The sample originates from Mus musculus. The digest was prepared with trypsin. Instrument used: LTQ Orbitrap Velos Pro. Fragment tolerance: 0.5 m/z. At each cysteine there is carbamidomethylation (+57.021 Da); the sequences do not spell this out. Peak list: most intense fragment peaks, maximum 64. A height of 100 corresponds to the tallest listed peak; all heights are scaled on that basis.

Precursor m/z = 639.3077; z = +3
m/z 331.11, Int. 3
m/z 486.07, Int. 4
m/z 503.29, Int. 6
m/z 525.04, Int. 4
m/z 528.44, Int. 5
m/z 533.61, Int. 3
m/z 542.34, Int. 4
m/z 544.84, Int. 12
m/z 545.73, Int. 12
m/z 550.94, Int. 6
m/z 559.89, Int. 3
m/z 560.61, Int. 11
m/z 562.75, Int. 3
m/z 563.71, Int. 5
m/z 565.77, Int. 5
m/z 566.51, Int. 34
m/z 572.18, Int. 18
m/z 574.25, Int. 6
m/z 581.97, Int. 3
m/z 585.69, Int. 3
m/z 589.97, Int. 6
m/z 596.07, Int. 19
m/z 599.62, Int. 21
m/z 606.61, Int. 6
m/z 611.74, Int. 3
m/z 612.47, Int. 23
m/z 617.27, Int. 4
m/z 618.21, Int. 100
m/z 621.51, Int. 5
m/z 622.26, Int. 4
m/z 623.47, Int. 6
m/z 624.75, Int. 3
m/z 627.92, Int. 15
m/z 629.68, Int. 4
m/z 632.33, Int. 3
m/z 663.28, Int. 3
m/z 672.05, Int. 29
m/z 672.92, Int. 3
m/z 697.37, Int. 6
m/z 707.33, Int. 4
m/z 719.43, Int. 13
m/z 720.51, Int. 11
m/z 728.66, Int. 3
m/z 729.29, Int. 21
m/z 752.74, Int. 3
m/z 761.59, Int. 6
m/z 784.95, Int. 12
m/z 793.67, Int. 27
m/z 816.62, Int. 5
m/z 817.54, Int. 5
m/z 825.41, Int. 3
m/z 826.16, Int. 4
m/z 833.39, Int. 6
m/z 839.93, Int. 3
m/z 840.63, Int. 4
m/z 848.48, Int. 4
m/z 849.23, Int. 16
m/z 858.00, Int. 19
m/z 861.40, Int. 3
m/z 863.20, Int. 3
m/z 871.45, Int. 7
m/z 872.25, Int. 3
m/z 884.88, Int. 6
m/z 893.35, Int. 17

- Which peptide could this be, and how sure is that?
  - MAQENPKM(ox)HNSEISKR, 85%
- M(ox)AQENPKMHNSEISKR, 10%
The peaks do not settle the modification site.

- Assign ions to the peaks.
  y4 = 503.29; y5 = 632.33; y6 = 719.43; y7 = 833.39; y11++ = 672.05; y12++ = 729.29; y13++ = 793.67; y14+++ = 572.18; y15++ = 893.35; b3 = 331.11; b5 = 574.25; b10++ = 599.62